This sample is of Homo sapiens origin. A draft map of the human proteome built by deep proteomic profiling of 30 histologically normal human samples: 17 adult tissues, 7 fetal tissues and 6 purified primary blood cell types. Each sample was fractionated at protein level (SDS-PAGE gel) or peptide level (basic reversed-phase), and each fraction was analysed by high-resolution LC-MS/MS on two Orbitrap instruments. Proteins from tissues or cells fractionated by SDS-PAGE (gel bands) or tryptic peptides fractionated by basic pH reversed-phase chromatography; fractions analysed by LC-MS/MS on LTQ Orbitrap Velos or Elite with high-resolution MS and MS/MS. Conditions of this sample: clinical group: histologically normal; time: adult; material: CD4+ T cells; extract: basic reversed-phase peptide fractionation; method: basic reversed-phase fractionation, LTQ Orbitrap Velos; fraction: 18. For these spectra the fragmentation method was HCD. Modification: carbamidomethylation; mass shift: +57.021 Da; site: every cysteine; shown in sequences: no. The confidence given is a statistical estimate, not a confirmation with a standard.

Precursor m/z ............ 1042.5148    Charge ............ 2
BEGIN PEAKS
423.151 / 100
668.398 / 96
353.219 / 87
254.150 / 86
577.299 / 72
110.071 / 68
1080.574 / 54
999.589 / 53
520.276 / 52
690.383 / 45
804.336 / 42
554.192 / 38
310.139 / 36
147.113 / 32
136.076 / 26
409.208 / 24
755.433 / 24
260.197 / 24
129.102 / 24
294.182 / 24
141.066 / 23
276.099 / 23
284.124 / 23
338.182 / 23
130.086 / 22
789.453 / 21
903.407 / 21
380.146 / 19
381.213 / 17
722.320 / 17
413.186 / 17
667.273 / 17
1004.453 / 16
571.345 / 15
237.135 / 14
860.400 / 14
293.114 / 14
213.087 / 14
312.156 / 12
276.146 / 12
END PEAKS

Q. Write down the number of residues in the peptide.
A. 18 amino acid residues.

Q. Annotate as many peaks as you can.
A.
ion	m/z
y1 +K	147.113
y2 +L	260.197
y5 +PDV	571.345
y6 +P	668.398
y7 +S	755.433
y10 +PPM	1080.574
b3 +[+43.0058]-SYE	423.151
b4 +M	554.192
b5 +L	667.273
b6 +H	804.336
b7 +V	903.407
b8 +T	1004.453
y1-18	129.102
y1-17	130.086
b2-18	276.099
int(PD)	213.087
int(HV)	237.135
int(YE)	293.114
int(PPD)	310.139
int(PDV)	312.156
int(HVT)	338.182
int(PPDV)	409.208
int(PPMS)	413.186
imm. H	110.071
imm. Y	136.076

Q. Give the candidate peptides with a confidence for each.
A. [+43.0058]-SYEMLHVTPPMSPPDVLK (prob. 99%)

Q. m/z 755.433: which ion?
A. m/z 755.433: y7, the last 7 residues (SPPDVLK), charge 1+.

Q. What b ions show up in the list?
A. b3, b4, b5, b6, b7 and b8.

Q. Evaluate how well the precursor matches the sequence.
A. Taking 1042.5132 as the calculated m/z, the error equals +1.5 ppm.